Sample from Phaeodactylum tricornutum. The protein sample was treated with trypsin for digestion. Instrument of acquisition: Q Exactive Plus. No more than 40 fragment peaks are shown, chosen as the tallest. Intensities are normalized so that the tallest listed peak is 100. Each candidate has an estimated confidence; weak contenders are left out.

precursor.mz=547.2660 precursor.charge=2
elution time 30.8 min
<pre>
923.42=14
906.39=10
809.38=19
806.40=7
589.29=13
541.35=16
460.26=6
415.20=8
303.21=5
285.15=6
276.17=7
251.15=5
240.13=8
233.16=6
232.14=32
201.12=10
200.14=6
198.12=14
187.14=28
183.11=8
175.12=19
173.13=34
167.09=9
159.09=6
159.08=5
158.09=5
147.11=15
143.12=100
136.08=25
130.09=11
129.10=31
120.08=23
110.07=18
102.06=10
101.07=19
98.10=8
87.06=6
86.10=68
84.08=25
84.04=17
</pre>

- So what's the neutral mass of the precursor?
  1092.517 Da; that is (m/z − 1.00728) times 2.

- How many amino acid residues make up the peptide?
  A total of 9 residues.

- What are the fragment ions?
  175.12: y1 | 232.14: y2 | 589.29: y5 | 809.38: y7 | 923.42: y8 | 285.15: b2 | 158.09: y1-NH3 | 906.39: y8-NH3 | 143.12: a1 | 84.04: immonium E-H2O | 86.10: immonium L/I | 87.06: immonium N | 102.06: immonium E | 136.08: immonium Y

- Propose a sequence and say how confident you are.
  1. [Carbamidomethyl]-LNGYELDGR [0.85]